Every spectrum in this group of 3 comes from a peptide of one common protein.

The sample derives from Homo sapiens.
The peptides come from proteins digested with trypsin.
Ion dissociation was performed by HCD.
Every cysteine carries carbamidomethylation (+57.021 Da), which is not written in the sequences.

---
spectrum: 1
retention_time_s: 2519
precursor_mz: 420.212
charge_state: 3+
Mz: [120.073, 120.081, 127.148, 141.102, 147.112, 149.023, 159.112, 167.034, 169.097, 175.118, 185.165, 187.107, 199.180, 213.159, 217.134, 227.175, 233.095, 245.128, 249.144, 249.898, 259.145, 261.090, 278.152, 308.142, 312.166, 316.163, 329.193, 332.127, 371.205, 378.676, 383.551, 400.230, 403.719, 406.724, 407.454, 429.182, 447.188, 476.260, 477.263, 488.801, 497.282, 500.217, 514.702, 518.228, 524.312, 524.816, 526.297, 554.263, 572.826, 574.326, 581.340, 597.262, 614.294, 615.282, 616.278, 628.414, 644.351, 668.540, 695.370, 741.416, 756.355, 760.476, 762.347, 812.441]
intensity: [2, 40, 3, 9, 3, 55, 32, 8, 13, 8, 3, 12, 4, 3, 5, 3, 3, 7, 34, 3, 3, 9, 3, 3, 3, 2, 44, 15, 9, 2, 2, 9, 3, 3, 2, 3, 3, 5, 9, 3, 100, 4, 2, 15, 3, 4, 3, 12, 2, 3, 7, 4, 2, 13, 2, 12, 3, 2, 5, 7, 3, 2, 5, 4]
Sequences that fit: {"SVMEAPFPAPGR": "99%"}
Identified fragments: 120.08 is imm F, 159.11 is a2, 169.10 is b2-H2O, 175.12 is y1, 187.11 is b2, 217.13 is int PF-CO, 233.10 is int ME-CO, 245.13 is int PF, 249.14 is y5++, 261.09 is int ME, 312.17 is y3-NH3, 316.16 is int APF, 329.19 is y3, 332.13 is int MEA, 371.21 is y7++, 400.23 is y4, 406.72 is y8++, 429.18 is b4-H2O, 447.19 is b4, 497.28 is y5, 500.22 is b5-H2O, 518.23 is b5, 615.28 is b6, 644.35 is y6, 762.35 is b7, 812.44 is y8

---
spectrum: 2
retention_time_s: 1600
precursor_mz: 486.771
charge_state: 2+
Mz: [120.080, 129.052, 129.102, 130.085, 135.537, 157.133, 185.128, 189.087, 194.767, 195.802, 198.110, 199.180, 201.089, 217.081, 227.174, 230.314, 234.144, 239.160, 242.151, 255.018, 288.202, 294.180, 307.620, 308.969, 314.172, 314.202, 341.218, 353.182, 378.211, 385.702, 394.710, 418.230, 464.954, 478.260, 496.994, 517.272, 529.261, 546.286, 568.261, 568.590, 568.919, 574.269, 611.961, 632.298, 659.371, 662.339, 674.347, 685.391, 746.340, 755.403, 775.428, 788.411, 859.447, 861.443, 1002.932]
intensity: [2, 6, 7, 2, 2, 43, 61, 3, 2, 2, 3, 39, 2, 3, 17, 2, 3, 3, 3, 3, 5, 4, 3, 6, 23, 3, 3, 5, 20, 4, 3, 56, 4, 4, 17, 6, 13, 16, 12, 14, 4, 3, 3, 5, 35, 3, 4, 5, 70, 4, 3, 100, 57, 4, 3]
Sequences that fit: {"LAQ[Deamidated]LQPSSK": "99%"}
Identified fragments: 129.10 is y1-H2O, 130.09 is y1-NH3, 157.13 is a2, 185.13 is b2, 234.14 is y2, 242.15 is int LQ, 314.17 is b3, 385.70 is y7-H2O++, 394.71 is y7++, 418.23 is y4, 478.26 is parent-NH3++, 529.26 is y5-NH3, 546.29 is y5, 659.37 is y6, 788.41 is y7, 859.45 is y8

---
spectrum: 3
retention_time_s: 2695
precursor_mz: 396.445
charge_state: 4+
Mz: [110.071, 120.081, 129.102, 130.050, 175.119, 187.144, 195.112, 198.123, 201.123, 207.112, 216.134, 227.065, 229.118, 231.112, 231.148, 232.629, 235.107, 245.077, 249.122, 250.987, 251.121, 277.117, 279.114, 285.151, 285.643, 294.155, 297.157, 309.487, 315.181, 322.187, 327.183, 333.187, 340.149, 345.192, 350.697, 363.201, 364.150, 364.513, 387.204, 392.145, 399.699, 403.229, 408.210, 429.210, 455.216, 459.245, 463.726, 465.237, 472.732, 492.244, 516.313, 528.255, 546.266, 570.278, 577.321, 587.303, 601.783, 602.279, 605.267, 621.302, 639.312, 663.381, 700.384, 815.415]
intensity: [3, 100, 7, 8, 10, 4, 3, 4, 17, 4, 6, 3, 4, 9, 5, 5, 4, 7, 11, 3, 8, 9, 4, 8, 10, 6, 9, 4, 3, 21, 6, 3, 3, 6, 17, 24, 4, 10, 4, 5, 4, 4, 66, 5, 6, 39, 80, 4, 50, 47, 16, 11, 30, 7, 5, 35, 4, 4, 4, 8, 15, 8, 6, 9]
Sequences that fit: {"KSFEFEDIQHFR": "99%"}
Identified fragments: 110.07 is imm H, 120.08 is imm F, 175.12 is y1, 198.12 is b2-H2O, 201.12 is int DI-CO, 207.11 is int SF-CO, 216.13 is b2, 227.07 is int ED-H2O, 229.12 is int DI, 235.11 is int SF, 245.08 is int ED, 249.12 is int FE-CO, 277.12 is int FE, 285.64 is y4-NH3++, 294.16 is y4++, 322.19 is y2, 345.19 is b3-H2O, 350.70 is y5++, 363.20 is b3, 364.15 is int SFE, 364.51 is y8+++, 392.15 is int FED, 399.70 is y6-NH3++, 408.21 is y6++, 459.25 is y3, 463.73 is y7-H2O++, 472.73 is y7++, 492.24 is b4, 528.26 is parent+++, 546.27 is y8++, 570.28 is y4-NH3, 587.30 is y4, 601.78 is y9-H2O++, 602.28 is y9-NH3++, 621.30 is b5-H2O, 639.31 is b5, 700.38 is y5, 815.42 is y6

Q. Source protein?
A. DENN domain-containing protein 2C (DENND2C, Q68D51).

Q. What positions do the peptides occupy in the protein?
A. KSFEFEDIQHFR (270-281), LAQLQPSSK (462-470), SVMEAPFPAPGR (627-638).

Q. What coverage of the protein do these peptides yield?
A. 33 of 928 residues (4%).